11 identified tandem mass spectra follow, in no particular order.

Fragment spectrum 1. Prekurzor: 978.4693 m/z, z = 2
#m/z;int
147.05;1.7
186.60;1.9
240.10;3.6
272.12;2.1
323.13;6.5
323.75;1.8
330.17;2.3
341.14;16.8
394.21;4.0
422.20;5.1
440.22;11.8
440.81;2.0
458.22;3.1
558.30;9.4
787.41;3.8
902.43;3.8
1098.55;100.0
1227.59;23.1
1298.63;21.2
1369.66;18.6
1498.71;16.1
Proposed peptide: EQTVEAAEPVDQTPTGQR - 90%
PTMs: none; Cleavages seen: 8 of 17; Protein match: Valine--tRNA ligase (glp-4, Q9U1Q4); Order not shown by the fragments: E1-V4, P9-V10, Q12-T13, P14-R18
Marked peaks:
  240.10 b(2)-H2O
  272.12 int(EAA)
  341.14 b(3)-H2O
  440.22 b(4)-H2O
  458.22 b(4)
  558.30 y(5)
  787.41 y(7)
  902.43 y(8)
  1098.55 y(10)
  1227.59 y(11)
  1298.63 y(12)
  1369.66 y(13)
  1498.71 y(14)

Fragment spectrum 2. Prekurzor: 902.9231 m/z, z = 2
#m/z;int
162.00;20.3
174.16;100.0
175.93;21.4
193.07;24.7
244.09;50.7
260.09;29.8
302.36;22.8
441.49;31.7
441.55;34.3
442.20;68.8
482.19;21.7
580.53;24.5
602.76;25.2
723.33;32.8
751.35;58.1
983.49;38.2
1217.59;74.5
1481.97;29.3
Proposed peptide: SGDSLQYAFIEFDNAK - 90%
PTMs: none; Cleavages seen: 4 of 15; Protein match: Peptidyl-prolyl cis-trans isomerase sig-7 (sig-7, G5EEW6); Order not shown by the fragments: S1-D3, S4-Q6, Y7-A8, F9-I10, E11-K16
Marked peaks:
  260.09 b(3)
  442.20 b(5)-H2O
  723.33 y(6)
  983.49 y(8)
  1217.59 y(10)

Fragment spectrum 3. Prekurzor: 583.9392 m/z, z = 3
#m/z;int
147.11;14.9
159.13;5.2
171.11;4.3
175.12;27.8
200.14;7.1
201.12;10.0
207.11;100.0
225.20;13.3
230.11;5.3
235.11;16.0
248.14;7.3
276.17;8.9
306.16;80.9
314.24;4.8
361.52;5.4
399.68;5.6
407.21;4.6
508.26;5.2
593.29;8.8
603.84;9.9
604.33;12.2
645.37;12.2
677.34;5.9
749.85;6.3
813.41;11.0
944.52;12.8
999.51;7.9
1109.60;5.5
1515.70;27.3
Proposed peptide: AYSDQWSVHAIADMR - 90%
PTMs: none; Cleavages seen: 6 of 14; Protein match: MATH domain-containing protein (pqn-87, G2HK03); Order not shown by the fragments: A1-Y2, S3-Q5, S7-V8, H9-D13
Marked peaks:
  175.12 y(1)
  207.11 a(2)
  235.11 b(2)
  306.16 y(2)
  407.21 y(7)^2
  593.29 y(10)^2
  749.85 y(13)-NH3^2
  813.41 y(7)
  999.51 y(9)
  1515.70 y(13)

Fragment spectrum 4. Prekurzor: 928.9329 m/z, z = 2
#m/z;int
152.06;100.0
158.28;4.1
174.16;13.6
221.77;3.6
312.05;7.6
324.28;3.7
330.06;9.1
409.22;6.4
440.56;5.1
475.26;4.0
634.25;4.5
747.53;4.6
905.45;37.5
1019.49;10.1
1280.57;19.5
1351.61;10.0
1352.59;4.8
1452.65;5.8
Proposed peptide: LSGFTAC(+57.02)TNPAFDSVNR - 90%
PTMs: carbamidomethylation on C7; Cleavages seen: 6 of 16; Protein match: Ribosomal RNA-processing protein 12-like conserved domain-containing protein (CELE_Y46E12BL.2, Q965N8); Order not shown by the fragments: L1-F4, C7-T8, P10-D13, S14-R17
Marked peaks:
  475.26 y(4)
  905.45 y(8)
  1019.49 y(9)
  1280.57 y(11)
  1351.61 y(12)
  1452.65 y(13)

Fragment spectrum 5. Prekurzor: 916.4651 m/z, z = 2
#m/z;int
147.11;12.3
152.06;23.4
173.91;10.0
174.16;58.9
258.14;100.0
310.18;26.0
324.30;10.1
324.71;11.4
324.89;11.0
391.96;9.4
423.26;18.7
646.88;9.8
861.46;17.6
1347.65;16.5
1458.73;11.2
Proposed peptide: SGLVQTEQQYQFLYK - 90%
PTMs: none; Cleavages seen: 6 of 14; Protein match: Tyrosine-protein phosphatase non-receptor type ptp-2 (ptp-2, G5EC24); Order not shown by the fragments: S1-L3, V4-Q5, T6-Q9, Y10-F12
Marked peaks:
  147.11 y(1)
  258.14 b(3)
  310.18 y(2)
  423.26 y(3)
  861.46 y(6)
  1347.65 y(10)

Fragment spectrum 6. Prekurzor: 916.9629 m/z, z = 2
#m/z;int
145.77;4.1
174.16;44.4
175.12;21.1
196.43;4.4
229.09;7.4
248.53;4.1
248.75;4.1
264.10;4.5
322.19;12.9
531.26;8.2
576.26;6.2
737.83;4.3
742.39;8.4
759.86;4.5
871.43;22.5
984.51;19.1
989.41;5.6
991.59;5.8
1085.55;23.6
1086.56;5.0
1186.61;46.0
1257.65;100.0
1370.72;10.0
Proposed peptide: FSNNLATTIELQYYR - 99%
PTMs: none; Cleavages seen: 8 of 14; Protein match: DNA replication licensing factor mcm-6 (mcm-6, P34647); Order not shown by the fragments: F1-N4, L11-Y14
Marked peaks:
  175.12 y(1)
  229.09 int(NN)
  742.39 y(5)
  871.43 y(6)
  984.51 y(7)
  1085.55 y(8)
  1186.61 y(9)
  1257.65 y(10)
  1370.72 y(11)

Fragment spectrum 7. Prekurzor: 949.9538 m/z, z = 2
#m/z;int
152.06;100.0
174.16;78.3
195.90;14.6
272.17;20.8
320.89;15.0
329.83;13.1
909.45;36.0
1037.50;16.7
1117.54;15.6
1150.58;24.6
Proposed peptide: LNNEDYLQFGNATFPR - 90%
PTMs: none; Cleavages seen: 4 of 15; Protein match: Argonaute protein hrde-1 (hrde-1, Q09249); Order not shown by the fragments: L1-Y6, F9-F14, P15-R16
Marked peaks:
  272.17 y(2)
  909.45 y(8)
  1037.50 y(9)
  1150.58 y(10)

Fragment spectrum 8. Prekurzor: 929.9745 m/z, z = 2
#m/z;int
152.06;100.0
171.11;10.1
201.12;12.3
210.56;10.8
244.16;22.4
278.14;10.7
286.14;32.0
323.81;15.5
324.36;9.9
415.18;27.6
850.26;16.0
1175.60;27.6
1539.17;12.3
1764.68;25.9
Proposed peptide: GLDIEGVQTVINMNMPK - 90%
PTMs: none; Cleavages seen: 4 of 16; Protein match: RNA helicase (ddx-27, Q95XM9); Order not shown by the fragments: G1-L2, I4-V7, Q8-M15, P16-K17
Marked peaks:
  171.11 b(2)
  244.16 y(2)
  286.14 b(3)
  415.18 int(DIEG)
  1175.60 y(10)

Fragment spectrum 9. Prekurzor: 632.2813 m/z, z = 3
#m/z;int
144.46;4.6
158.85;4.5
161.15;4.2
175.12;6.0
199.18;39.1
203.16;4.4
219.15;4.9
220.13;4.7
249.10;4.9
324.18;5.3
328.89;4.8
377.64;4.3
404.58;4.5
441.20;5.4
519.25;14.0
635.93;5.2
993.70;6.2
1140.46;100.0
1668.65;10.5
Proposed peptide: LLDEFHPDYMDESQR - 90%
PTMs: none; Cleavages seen: 4 of 14; Protein match: NFX1-type zinc finger-containing protein 1 homolog (znfx-1, E9P860); Order not shown by the fragments: D3-H6, P7-D11, E12-Q14
Marked peaks:
  175.12 y(1)
  199.18 a(2)
  519.25 y(4)
  1140.46 y(9)
  1668.65 y(13)

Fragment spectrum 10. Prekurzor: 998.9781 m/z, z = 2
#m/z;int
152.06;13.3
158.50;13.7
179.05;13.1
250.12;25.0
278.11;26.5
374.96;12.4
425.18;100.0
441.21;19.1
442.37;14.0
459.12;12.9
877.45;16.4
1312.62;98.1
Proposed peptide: NYFFLGSYQSC(+57.02)IGEALK - 90%
PTMs: carbamidomethylation on C11; Cleavages seen: 4 of 16; Protein match: Coatomer subunit epsilon (cope-1, O62246); Order not shown by the fragments: N1-Y2, F4-L5, G6-Q9, S10-K17
Marked peaks:
  250.12 a(2)
  278.11 b(2)
  425.18 b(3)
  877.45 y(8)
  1312.62 y(12)

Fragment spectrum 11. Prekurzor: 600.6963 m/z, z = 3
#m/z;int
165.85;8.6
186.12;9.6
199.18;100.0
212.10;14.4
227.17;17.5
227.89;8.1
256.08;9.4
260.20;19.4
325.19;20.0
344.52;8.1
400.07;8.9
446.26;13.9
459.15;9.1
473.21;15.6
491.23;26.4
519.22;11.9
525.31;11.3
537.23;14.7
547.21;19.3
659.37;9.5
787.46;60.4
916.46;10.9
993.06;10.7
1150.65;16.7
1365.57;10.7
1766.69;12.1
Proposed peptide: LIPNLVHILQNVGELK - 90%
PTMs: none; Cleavages seen: 5 of 15; Protein match: Importin N-terminal domain-containing protein (imb-3, Q9N5V3); Order not shown by the fragments: P3-V6, H7-Q10, N11-V12, G13-E14, L15-K16
Marked peaks:
  199.18 a(2)
  212.10 int(PN)
  227.17 b(2)
  260.20 y(2)
  325.19 int(IPN)
  446.26 y(4)
  525.31 y(14)^3
  659.37 y(6)
  787.46 y(14)^2
  1150.65 y(10)

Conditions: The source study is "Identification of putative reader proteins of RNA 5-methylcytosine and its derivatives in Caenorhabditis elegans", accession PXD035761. The sample was prepared from Caenorhabditis elegans. enzyme=trypsin. Spectrometer: Q Exactive. Charge deconvolution was applied to those fragments whose charge was readable.